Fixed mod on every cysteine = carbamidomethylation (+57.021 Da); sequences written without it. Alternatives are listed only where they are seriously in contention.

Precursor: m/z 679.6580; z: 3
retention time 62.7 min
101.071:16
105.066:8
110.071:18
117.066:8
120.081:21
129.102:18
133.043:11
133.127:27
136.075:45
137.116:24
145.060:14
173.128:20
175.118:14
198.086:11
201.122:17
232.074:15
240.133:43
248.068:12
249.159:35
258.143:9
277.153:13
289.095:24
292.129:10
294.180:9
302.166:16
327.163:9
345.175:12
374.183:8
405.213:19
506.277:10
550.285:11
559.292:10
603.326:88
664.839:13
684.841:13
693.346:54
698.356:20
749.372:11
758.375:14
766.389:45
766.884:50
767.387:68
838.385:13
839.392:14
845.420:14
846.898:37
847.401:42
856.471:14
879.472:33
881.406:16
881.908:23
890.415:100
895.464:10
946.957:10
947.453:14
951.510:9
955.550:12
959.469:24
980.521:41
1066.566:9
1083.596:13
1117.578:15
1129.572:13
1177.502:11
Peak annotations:
110.071: imm(H)
117.066: a2
120.081: imm(F)
133.043: imm(C(cam))
136.075: imm(Y)
145.060: b2
173.128: internal SL-CO
175.118: y1
201.122: internal SL
240.133: b3-H2O
248.068: internal SC
249.159: internal LY-CO
258.143: b3
277.153: internal LY
302.166: y5^2
327.163: b4-H2O
345.175: b4
506.277: y4
550.285: y9-H2O^2
559.292: y9^2
603.326: y5
664.839: y11^2
684.841: y12-NH3^2
693.346: y12^2
758.375: y13-NH3^2
766.389: y6
766.884: y13^2
767.387: y13^2 13C
838.385: y14-NH3^2
846.898: y14^2
847.401: y14^2 13C
879.472: y7
881.406: b16^2
881.908: y15-NH3^2
890.415: y15^2
946.957: y16^2
947.453: y16^2 13C
980.521: y8
1117.578: y9
Sequence: GSLSCFGPNHTLYPMVTR - secure
Theoretical neutral mass: 2035.9608 Da | Precursor mass error: -4.2 ppm | Bonds covered: 14 of 17 | Measured neutral mass: 2035.952 Da

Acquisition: Species sampled: Homo sapiens. Conditions of this sample: extract: whole proteome; method: triplex SILAC (light/medium/heavy), basic reversed-phase fractionation, Q Exactive; silac mix: light lenalidomide 1 uM, medium lenalidomide 10 uM, heavy DMSO; fraction: 18. Proteins were proteolysed with trypsin. MS/MS fragmentation: HCD.